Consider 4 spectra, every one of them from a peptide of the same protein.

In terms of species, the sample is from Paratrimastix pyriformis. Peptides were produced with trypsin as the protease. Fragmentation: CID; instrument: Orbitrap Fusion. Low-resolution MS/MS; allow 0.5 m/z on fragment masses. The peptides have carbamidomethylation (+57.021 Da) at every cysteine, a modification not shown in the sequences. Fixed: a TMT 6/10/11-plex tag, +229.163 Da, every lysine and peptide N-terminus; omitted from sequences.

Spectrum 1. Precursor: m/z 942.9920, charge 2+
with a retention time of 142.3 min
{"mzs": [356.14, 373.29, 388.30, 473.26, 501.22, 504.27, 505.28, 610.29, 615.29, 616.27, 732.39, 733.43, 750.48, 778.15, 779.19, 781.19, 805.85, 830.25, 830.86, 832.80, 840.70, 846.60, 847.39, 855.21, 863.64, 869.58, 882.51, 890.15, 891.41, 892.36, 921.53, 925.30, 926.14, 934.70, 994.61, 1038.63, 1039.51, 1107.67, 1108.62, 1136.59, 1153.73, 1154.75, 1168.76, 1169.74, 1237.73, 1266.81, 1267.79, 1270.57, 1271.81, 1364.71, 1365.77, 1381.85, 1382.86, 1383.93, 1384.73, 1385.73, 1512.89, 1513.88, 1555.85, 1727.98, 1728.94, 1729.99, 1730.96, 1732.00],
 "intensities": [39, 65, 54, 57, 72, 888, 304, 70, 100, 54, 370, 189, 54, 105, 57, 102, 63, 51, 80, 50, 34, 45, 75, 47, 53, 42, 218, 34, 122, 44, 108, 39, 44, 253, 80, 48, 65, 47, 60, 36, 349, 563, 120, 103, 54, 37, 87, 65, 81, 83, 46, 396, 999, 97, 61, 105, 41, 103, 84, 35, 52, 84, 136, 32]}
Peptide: TGLNYIFDIDMPTR (99%)
Peaks accounted for: 356.14 is y3-NH3; 373.29 is y3; 388.30 is b2; 473.26 is a3; 501.22 is b3; 504.27 is y4; 505.28 is y4 iso1; 615.29 is b4; 616.27 is b4 iso1; 732.39 is y6; 733.43 is y6 iso1; 750.48 is a5; 778.15 is y13++ or b5; 830.25 is y7-NH3; 847.39 is y7; 863.64 is a6; 891.41 is b6; 892.36 is b6 iso1; 994.61 is y8; 1038.63 is b7; 1107.67 is y9; 1136.59 is b8-NH3; 1153.73 is b8; 1266.81 is b9; 1270.57 is y10; 1364.71 is b10-NH3; 1365.77 is b10-NH3 iso1; 1381.85 is b10; 1512.89 is b11

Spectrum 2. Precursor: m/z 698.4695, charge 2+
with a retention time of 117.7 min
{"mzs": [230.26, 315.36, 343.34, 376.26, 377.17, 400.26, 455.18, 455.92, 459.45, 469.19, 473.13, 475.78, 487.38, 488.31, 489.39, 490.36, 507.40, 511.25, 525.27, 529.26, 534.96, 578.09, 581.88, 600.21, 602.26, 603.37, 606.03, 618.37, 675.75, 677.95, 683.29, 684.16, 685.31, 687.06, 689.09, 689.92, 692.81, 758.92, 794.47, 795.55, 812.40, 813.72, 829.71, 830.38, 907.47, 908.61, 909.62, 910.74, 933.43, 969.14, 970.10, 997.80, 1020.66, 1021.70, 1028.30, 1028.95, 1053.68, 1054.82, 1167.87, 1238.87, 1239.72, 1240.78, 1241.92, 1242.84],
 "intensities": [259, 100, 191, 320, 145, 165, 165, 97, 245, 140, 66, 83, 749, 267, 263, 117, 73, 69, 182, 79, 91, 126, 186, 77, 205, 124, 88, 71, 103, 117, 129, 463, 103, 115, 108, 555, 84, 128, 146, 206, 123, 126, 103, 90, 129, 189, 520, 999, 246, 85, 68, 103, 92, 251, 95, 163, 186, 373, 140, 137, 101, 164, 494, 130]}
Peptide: LGSPPLLIK (99%)
Peaks accounted for: 343.34 is b1; 376.26 is y1; 400.26 is b2; 487.38 is b3; 488.31 is b3 iso1; 489.39 is y2; 490.36 is y2 iso1; 689.92 is precursor-H2O++; 794.47 is b6; 795.55 is y5-NH3; 907.47 is b7; 909.62 is y6; 1020.66 is b8; 1053.68 is y8

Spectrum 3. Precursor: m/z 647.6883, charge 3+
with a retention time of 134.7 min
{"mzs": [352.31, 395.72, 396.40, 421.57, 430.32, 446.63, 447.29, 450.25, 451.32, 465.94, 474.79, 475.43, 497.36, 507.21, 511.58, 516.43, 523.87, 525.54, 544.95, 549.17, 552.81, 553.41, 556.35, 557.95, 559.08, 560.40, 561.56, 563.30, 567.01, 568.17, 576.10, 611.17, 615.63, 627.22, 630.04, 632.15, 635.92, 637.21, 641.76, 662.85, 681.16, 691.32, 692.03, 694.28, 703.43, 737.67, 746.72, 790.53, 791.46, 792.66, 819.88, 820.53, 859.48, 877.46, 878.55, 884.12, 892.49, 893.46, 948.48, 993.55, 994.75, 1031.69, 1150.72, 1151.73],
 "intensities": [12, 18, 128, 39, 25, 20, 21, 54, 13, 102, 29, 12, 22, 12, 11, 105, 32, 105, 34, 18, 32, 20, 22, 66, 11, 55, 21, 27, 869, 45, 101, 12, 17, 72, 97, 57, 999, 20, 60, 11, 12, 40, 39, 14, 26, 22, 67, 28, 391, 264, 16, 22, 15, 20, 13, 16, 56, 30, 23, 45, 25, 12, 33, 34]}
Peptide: VLNFSSATTPMIFQR (99%)
Peaks accounted for: 396.40 is y6++; 450.25 is y3; 451.32 is y3 iso1; 465.94 is b7-H2O++; 474.79 is b7++; 497.36 is y8++; 516.43 is b8-H2O++; 525.54 is b8++; 556.35 is b3; 563.30 is y4; 567.01 is b9-H2O++; 576.10 is b9++ or y10++; 703.43 is b4; 790.53 is b5; 791.46 is y6; 892.49 is y7; 893.46 is y7 iso1; 948.48 is b7; 993.55 is y8; 1150.72 is b9; 1151.73 is y10

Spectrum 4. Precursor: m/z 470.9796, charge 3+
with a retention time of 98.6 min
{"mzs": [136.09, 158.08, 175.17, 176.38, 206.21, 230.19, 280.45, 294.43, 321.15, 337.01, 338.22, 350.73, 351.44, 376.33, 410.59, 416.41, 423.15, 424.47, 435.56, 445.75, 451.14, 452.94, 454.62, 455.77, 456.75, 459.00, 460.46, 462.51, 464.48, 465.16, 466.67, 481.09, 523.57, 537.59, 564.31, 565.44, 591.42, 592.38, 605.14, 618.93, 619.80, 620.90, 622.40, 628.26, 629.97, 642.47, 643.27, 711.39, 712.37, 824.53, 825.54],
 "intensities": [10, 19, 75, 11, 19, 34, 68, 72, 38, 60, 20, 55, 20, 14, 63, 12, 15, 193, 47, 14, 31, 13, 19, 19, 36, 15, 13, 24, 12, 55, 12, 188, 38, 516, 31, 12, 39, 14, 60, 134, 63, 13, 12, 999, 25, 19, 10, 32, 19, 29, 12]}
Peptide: KLFILYR (99%)
Peaks accounted for: 175.17 is y1; 294.43 is b1++; 321.15 is y2-NH3; 350.73 is b2++; 424.47 is b3++; 451.14 is y3; 465.16 is precursor-H2O+++; 481.09 is b4++; 537.59 is b5++; 564.31 is y4; 565.44 is y4 iso1; 618.93 is b6++; 711.39 is y5; 712.37 is y5 iso1; 824.53 is y6; 825.54 is y6 iso1

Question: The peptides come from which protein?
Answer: Dynein heavy chain 8 (PAPYR_5947, A0ABQ8ULL9).